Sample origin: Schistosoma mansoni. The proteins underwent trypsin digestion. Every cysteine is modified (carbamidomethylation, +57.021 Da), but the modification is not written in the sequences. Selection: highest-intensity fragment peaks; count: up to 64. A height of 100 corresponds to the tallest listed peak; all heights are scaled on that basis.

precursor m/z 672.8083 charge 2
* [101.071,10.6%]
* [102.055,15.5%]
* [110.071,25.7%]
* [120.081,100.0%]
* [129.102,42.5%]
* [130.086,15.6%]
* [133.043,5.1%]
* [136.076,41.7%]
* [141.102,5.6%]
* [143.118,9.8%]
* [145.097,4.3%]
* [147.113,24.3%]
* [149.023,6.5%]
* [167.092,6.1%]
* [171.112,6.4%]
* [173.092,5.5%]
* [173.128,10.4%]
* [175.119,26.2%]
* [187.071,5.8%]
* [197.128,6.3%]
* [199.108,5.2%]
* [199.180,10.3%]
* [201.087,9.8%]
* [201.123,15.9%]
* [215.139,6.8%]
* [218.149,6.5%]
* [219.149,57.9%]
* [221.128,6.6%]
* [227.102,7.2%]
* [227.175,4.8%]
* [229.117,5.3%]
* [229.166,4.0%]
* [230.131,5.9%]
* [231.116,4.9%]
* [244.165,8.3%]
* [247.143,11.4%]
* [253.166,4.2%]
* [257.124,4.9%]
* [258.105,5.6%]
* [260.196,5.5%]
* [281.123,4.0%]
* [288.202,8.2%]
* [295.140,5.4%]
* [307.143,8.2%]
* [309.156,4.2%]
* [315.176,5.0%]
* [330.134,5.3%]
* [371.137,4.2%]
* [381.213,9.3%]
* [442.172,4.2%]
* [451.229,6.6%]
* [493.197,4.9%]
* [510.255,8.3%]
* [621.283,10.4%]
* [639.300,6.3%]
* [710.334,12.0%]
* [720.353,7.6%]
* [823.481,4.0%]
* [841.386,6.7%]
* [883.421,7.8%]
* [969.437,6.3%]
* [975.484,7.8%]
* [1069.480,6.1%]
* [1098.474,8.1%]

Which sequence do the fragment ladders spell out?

Precursor: m/z 672.8083; charge: 2+; neutral mass: 1343.602 Da.

y fragments, read from the C-terminus, starting with one water and one proton (19.018):
y1 147.113: +128.095 = K
y2 218.149: +71.036 = A
y3 381.213: +163.064 = Y
y4 510.255: +129.042 = E
y5 639.300: +129.045 = E
y6 710.334: +71.034 = A
y7 841.386: +131.052 = M
y 969.437: +128.051 = a gap that may be Q, or A + G (this step gives no order)
y 1098.474: +129.037 = E
Step from the final y ion to the whole peptide (MH+): 246.14 = a gap that may be F + V (this step gives no order)

So far the sequence reads (246.14 Da)E(128.051 Da)MAEEYAK, with masses in place of the unread parts.

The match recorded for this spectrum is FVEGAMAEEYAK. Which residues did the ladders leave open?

The gap of 246.14 is FV, calculated 246.137.
The gap of 128.051 is GA, calculated 128.059.
Its calculated mass is 1343.607 Da, and the precursor gives 1343.602.

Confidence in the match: confident, 99%
Annotation:
imm(E)	102.055
imm(F)	120.081
y1-H2O+	129.102
y1-NH3+	130.086
imm(Y)	136.076
y1+	147.113
AE-CO internal	173.092
EG internal	187.071
AE internal	201.087
y2-NH3+	201.123
y2+	218.149
a2+	219.149
VE internal	229.117
b2+	247.143
y3+	381.213
y4+	510.255
y5-H2O+	621.283
y5+	639.300
y6+	710.334
y7+	841.386
y9+	969.437
y10+	1098.474